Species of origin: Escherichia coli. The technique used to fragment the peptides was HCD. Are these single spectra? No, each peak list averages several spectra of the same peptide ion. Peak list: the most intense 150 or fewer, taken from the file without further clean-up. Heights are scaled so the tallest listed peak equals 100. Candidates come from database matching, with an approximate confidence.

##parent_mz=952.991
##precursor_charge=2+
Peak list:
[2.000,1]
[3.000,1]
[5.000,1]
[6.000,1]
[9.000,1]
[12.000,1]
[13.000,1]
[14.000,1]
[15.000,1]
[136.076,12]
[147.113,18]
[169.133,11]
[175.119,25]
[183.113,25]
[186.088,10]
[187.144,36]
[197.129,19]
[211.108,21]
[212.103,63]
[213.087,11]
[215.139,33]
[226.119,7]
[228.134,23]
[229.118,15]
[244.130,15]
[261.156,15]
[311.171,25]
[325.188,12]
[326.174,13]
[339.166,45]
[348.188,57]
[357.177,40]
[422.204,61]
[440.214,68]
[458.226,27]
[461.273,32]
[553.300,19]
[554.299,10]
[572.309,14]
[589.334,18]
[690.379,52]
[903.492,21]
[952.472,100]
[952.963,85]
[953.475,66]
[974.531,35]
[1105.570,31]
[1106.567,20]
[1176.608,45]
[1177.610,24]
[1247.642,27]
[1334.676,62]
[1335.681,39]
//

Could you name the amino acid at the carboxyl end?
Lysine, written K.

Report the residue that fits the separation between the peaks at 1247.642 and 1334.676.
The gap equals 87.034 and corresponds to serine (S), which has a residue mass of 87.032.

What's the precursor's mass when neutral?
1903.967 Da, from (m/z − 1.00728) × 2.

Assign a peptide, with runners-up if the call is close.
1) EVQTLSAAMANVTQISNK - very high, 99%

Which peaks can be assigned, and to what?
147.113 -> y1; 186.088 -> internal-AN; 187.144 -> internal-TL-CO; 197.129 -> internal-TL-H2O; 211.108 -> b2-H2O; 215.139 -> internal-TL; 228.134 -> internal-VQ; 229.118 -> b2; 244.130 -> y2-NH3; 261.156 -> y2; 339.166 -> b3-H2O; 348.188 -> y3; 357.177 -> b3; 440.214 -> b4-H2O; 458.226 -> b4; 461.273 -> y4; 572.309 -> y5-NH3; 589.334 -> y5; 690.379 -> y6; 903.492 -> y8; 974.531 -> y9; 1105.570 -> y10; 1106.567 -> y10 M+1; 1176.608 -> y11; 1177.610 -> y11 M+1; 1247.642 -> y12; 1334.676 -> y13; 1335.681 -> y13 M+1